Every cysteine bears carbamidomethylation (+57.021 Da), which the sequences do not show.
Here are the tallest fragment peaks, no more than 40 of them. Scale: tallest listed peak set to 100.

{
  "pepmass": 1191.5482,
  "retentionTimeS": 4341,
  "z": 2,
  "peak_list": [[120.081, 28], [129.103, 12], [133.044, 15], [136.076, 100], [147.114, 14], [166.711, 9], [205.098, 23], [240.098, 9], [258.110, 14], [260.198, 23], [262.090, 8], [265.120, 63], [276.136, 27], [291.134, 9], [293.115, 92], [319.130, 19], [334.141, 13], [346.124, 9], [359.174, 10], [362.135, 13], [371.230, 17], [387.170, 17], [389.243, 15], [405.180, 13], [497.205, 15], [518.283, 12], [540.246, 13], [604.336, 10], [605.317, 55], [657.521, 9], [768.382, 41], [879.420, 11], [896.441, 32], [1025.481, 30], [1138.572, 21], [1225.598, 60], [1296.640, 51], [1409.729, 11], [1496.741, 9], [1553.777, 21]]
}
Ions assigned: 147.11 y1 +K, 260.20 y2 +L, 389.24 y3 +Q[Deamidated], 518.28 y4 +E, 605.32 y5 +S, 768.38 y6 +Y, 896.44 y7 +Q, 1025.48 y8 +E, 1138.57 y9 +L, 1225.60 y10 +S, 1296.64 y11 +A, 1409.73 y12 +L, 1496.74 y13 +S, 1553.78 y14 +G, 293.12 b2 +YE, 497.21 b4 +FG, 129.10 y1-H2O, 371.23 y3-H2O, 879.42 y7-NH3, 265.12 a2, 205.10 internal FG, 240.10 internal EQ-H2O, 258.11 internal EQ, 276.14 internal FGA, 334.14 internal EFG, 346.12 internal SEQ[Deamidated], 405.18 internal EFGA, 120.08 immonium F, 133.04 immonium C(cam), 136.08 immonium Y
Possible peptides:
- YEFGACTGSLASLEQYSEQ[Deamidated]LK (0.99)
Modifications: deamidation on Q19
Molecular formula: C104H156N24O38S
Theoretical neutral mass: 2381.0733 Da
Bonds covered: 16 of 20
Source protein: D-glutamate cyclase, mitochondrial (DGLUCY, Q7Z3D6)
Position in protein: 95-115
Protein's organism: Homo sapiens
Measured neutral mass: 2381.082 Da
Residues whose order the peaks leave open: Y1-E2, F3-G4, A5-T7

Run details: Source species: Homo sapiens. Sample conditions: clinical group: histologically normal; time: adult; material: heart; extract: basic reversed-phase peptide fractionation; method: basic reversed-phase fractionation, LTQ Orbitrap Velos; fraction: 13. Digestion protease: trypsin. Spectra were acquired by HCD fragmentation.